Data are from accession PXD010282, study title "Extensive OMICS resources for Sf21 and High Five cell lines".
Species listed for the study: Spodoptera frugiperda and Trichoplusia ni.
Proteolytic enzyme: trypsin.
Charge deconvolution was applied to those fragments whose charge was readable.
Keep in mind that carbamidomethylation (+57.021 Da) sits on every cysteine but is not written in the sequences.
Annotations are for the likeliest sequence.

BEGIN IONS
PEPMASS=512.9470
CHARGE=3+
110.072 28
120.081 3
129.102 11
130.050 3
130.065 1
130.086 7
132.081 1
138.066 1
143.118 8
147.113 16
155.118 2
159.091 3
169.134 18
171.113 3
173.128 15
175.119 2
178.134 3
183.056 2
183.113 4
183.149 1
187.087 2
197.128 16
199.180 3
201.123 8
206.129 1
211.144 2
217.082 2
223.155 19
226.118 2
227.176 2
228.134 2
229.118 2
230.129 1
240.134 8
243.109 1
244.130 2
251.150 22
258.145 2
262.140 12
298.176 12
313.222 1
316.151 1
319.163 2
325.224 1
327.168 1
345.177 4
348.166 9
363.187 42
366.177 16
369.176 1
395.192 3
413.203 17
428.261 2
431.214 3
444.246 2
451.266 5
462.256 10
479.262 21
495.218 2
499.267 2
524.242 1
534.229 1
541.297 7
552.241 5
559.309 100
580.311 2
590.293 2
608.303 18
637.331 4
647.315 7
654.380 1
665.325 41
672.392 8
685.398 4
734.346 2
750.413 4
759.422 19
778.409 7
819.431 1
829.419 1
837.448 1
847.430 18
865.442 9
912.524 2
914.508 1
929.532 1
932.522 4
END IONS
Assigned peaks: 147.11 (y_1) | 262.14 (y_2) | 363.19 (y_3) | 462.26 (y_4) | 559.31 (y_5) | 672.39 (y_6) | 759.42 (y_7) | 929.53 (y_9) | 251.15 (b_2) | 366.18 (b_3) | 479.26 (b_4) | 240.13 (b_4²⁺) | 608.30 (b_5) | 665.33 (b_6) | 778.41 (b_7) | 865.44 (b_8) | 129.10 (y_1-H2O) | 130.09 (y_1-NH3) | 244.13 (y_2-H2O) | 345.18 (y_3-H2O) | 444.25 (y_4-H2O) | 541.30 (y_5-H2O) | 654.38 (y_6-H2O) | 348.17 (b_3-H2O) | 590.29 (b_5-H2O) | 647.32 (b_6-H2O) | 847.43 (b_8-H2O) | 223.16 (a_2) | 451.27 (a_4) | 580.31 (a_5) | 637.33 (a_6) | 750.41 (a_7) | 837.45 (a_8) | 143.12 (internal GL-CO) | 169.13 (internal PV-CO) | 171.11 (internal GL) | 173.13 (internal LS-CO) | 183.11 (internal LS-H2O) | 183.15 (internal LP-CO) | 197.13 (internal PV) | 201.12 (internal LS) | 211.14 (internal LP) | 217.08 (internal TD) | 229.12 (internal ID) | 258.15 (internal GLS) | 298.18 (internal SLP) | 316.15 (internal VTD) | 413.20 (internal PVTD) | 110.07 (Imm-H)
Possible peptides:
1. HIDLEGLSLPVTDK (firm)
Modified residues: none
Molecular formula: C68H113N17O23
Monoisotopic mass: 1535.8195 Da
Share of listed intensity explained: 88%
Bond coverage: 12 of 13
Taxon: Spodoptera frugiperda